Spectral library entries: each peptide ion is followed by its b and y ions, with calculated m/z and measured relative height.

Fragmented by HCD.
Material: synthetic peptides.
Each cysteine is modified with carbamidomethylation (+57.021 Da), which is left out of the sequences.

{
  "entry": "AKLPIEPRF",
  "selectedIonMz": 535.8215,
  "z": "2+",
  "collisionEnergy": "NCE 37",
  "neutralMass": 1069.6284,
  "MZ": [758.420, 419.240, 200.139, 871.504, 313.223, 379.713, 661.367, 548.283, 166.086],
  "y": [100, 39, 29, 22, 21, 14, 9, 7, 2],
  "assignment": ["y6", "y3", "b2", "y7", "b3", "y6^2", "y5", "y4", "y1"]
}

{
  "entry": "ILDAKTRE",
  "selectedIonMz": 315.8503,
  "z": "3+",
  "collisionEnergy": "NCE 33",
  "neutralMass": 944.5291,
  "MZ": [405.209, 604.341, 719.368, 533.304, 302.674, 360.188, 267.156, 304.162, 416.730],
  "y": [100, 78, 70, 56, 43, 31, 17, 9, 6],
  "assignment": ["y3", "y5", "y6", "y4", "y5^2", "y6^2", "y4^2", "y2", "y7^2"]
}

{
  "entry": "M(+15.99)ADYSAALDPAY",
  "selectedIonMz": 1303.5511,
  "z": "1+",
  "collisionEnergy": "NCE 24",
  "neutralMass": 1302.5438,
  "MZ": [954.387, 839.360, 726.276, 655.239, 1122.477, 350.171, 497.170, 584.202, 720.356, 649.319, 807.388, 465.198, 334.107, 970.452, 578.282, 1051.440],
  "y": [100, 36, 32, 13, 12, 9, 8, 6, 6, 5, 4, 3, 2, 2, 1, 1],
  "assignment": ["b9", "b8", "b7", "b6", "b11", "y3", "b4", "b5", "y7", "y6", "y8", "y4", "b3", "y9", "y5", "b10"]
}

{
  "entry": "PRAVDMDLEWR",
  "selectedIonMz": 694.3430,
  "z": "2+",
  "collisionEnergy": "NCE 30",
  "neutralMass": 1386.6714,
  "MZ": [361.198, 1027.488, 785.361, 603.325, 539.294, 849.392, 1134.525, 175.119, 254.161, 964.419, 898.445, 1213.567, 645.817, 1063.488, 670.334, 424.267, 718.352, 490.241],
  "y": [100, 84, 67, 64, 59, 54, 27, 26, 21, 11, 10, 9, 7, 7, 5, 4, 4, 2],
  "assignment": ["y2", "b9", "b7", "y4", "b5", "y6", "y9", "y1", "b2", "y7", "b8", "b10", "y10^2", "y8", "b6", "b4", "y5", "y3"]
}

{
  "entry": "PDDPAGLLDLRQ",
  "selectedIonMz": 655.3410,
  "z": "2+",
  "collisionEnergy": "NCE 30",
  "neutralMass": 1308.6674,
  "MZ": [328.114, 982.568, 416.262, 814.478, 644.373, 213.087, 491.788, 885.515, 531.289, 1097.595, 1212.622, 666.309, 496.204, 757.457, 549.301, 303.178, 553.225, 894.420, 425.167, 147.076, 582.306, 779.393],
  "y": [100, 82, 54, 41, 32, 28, 27, 21, 19, 19, 16, 12, 11, 11, 9, 8, 7, 7, 6, 5, 5, 4],
  "assignment": ["b3", "y9", "y3", "y7", "y5", "b2", "y9^2", "y8", "y4", "y10", "y11", "b7", "b5", "y6", "y10^2", "y2", "b6", "b9", "b4", "y1", "b11^2", "b8"]
}

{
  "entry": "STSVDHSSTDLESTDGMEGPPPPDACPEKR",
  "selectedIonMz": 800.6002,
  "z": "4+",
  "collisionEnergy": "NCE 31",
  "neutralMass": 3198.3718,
  "MZ": [632.311, 583.785, 1069.510, 535.258, 1166.562, 1017.412, 660.822, 972.457, 760.377, 1259.539, 1130.496, 725.343, 819.374, 303.214, 486.732, 175.119, 189.087, 509.210, 529.309, 627.273, 875.404, 876.888, 970.927, 421.877, 630.273, 689.340, 714.305, 790.863, 902.385, 1263.615, 1320.636, 565.752, 927.411, 810.337],
  "y": [100, 65, 65, 56, 52, 44, 38, 38, 27, 25, 23, 19, 19, 15, 12, 10, 10, 10, 10, 8, 8, 8, 8, 6, 6, 6, 6, 6, 6, 6, 6, 4, 4, 2],
  "assignment": ["y11^2", "y10^2", "y9", "y9^2", "y10", "b10", "y12^2", "y8", "y6", "b12", "b11", "y13^2", "y15^2", "y2", "y8^2", "y1", "b2", "b10^2", "y4", "b6", "y7", "y16^2", "y18^2", "y11^3", "b12^2", "y5", "b7", "y14^2", "b9", "y11", "y12", "b11^2", "y17^2", "b16^2"]
}

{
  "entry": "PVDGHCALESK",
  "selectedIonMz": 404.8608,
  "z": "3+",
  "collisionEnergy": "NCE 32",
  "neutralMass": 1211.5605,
  "MZ": [234.145, 147.113, 707.339, 333.637, 508.727, 547.309, 369.155, 422.703, 363.187, 476.271, 506.236, 451.213, 737.304, 197.128, 253.622, 558.261, 312.155, 901.420, 1016.447, 666.266, 844.398, 850.388, 425.697],
  "y": [100, 42, 42, 33, 27, 24, 23, 20, 18, 17, 17, 15, 14, 12, 11, 10, 7, 6, 6, 3, 3, 3, 2],
  "assignment": ["y2", "y1", "y6", "b6^2", "y9^2", "y5", "b7^2", "y7^2", "y3", "y4", "b5", "y8^2", "b7", "b2", "b5^2", "y10^2", "b3", "y8", "y9", "b6", "y7", "b8", "b8^2"]
}

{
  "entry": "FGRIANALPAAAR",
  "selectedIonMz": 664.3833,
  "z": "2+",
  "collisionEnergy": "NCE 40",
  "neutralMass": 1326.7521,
  "MZ": [175.119, 485.283, 361.198, 730.399, 205.097, 854.484, 783.447, 669.404, 843.484, 967.568, 598.367, 246.156, 659.362, 365.703, 474.282],
  "y": [100, 27, 18, 15, 14, 14, 11, 9, 9, 9, 8, 6, 6, 5, 4],
  "assignment": ["y1", "y5", "b3", "b7", "b2", "y9", "y8", "y7", "b8", "y10", "y6", "y2", "b6", "b7^2", "b4"]
}

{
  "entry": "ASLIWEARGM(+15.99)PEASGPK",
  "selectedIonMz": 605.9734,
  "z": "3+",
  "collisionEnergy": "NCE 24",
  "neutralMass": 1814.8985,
  "MZ": [716.338, 772.880, 623.298, 272.160, 558.777, 385.245, 829.422, 685.352, 159.076, 523.258, 872.938, 571.324],
  "y": [100, 31, 18, 9, 8, 7, 7, 4, 2, 2, 2, 1],
  "assignment": ["y13^2", "y14^2", "y12^2", "b3", "y11^2", "b4", "y15^2", "y7", "b2", "y10^2", "y16^2", "b5"]
}